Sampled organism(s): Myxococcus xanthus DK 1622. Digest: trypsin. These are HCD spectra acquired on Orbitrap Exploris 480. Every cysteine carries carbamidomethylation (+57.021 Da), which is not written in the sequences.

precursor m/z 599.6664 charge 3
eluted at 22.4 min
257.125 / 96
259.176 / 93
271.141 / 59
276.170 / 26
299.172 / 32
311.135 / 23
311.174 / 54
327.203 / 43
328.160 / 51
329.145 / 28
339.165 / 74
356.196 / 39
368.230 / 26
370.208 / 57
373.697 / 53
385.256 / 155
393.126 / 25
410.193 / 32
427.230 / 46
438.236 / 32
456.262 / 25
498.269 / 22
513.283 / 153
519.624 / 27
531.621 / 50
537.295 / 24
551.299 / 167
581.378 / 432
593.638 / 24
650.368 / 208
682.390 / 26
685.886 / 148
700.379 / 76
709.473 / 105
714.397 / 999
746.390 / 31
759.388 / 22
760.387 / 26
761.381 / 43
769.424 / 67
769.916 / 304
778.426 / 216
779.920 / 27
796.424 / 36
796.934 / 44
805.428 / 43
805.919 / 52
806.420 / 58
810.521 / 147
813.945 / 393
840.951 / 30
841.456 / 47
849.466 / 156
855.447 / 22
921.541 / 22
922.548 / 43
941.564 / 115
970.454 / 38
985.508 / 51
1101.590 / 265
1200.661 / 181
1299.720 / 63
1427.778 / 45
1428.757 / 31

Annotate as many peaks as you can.
257.125 -> int AQG | 271.141 -> int AAQ | 327.203 -> int TKP | 328.160 -> int AAQG | 368.230 -> y3-NH3 | 370.208 -> b4 | 385.256 -> y3 | 393.126 -> int CMT | 427.230 -> b5 | 498.269 -> b6 | 551.299 -> y9(2+) | 581.378 -> y5 | 650.368 -> y11(2+) | 685.886 -> y12(2+) | 709.473 -> y6 | 714.397 -> y13(2+) | 746.390 -> b15-H2O(2+) | 769.424 -> y14-H2O(2+) | 769.916 -> y14-NH3(2+) | 778.426 -> y14(2+) | 805.428 -> y15-NH3(2+) | 810.521 -> y7 | 813.945 -> y15(2+) | 840.951 -> y16-NH3(2+) | 841.456 -> y16-NH3(2+) isotope | 849.466 -> y16(2+) | 941.564 -> y8 | 970.454 -> b10-NH3 | 1101.590 -> y9 | 1200.661 -> y10 | 1299.720 -> y11 | 1427.778 -> y13

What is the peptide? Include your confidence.
VAAQGAVVCMTKPVPLR
Assignment confidence: very strong, 99%

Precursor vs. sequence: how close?
With a calculated m/z of 599.6673, the error comes to -1.5 ppm.